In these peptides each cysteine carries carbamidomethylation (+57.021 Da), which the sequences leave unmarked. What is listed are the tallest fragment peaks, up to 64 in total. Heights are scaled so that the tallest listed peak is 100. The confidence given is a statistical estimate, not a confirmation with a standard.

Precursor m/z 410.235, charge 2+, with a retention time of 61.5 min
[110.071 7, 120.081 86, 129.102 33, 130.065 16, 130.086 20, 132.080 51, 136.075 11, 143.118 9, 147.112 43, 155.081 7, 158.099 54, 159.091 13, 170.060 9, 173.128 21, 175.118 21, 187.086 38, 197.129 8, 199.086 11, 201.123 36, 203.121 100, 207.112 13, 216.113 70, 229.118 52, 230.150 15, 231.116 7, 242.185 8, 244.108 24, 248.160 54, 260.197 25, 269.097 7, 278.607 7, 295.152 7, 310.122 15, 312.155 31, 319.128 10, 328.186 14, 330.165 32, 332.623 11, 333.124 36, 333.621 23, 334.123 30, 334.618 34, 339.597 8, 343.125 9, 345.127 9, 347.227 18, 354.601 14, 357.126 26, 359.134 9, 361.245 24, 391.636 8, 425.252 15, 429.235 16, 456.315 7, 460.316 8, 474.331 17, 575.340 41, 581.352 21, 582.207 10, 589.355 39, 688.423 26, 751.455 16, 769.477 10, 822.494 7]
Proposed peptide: MVDLTLK
Reliability: confident
Monoisotopic mass: 818.4572 Da; Explained intensity: 30%; Neutral mass: 818.455 Da; Order not fixed by the main ion series: none
Annotated peaks: 147.112: y1; 260.197: y2; 361.245: y3; 474.331: y4; 589.355: y5; 688.423: y6; 231.116: b2; 129.102: y1-H2O; 130.086: y1-NH3; 242.185: y2-H2O; 456.315: y4-H2O; 203.121: a2; 312.155: int DLT-H2O; 328.186: int VDL; 330.165: int DLT; 429.235: int VDLT

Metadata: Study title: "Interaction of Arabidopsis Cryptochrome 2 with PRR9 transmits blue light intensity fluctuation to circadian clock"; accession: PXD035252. The analysed material came from Arabidopsis thaliana. The enzyme used for digestion was trypsin. The fragmentation method was HCD, and the measurements were made on Orbitrap Fusion Lumos.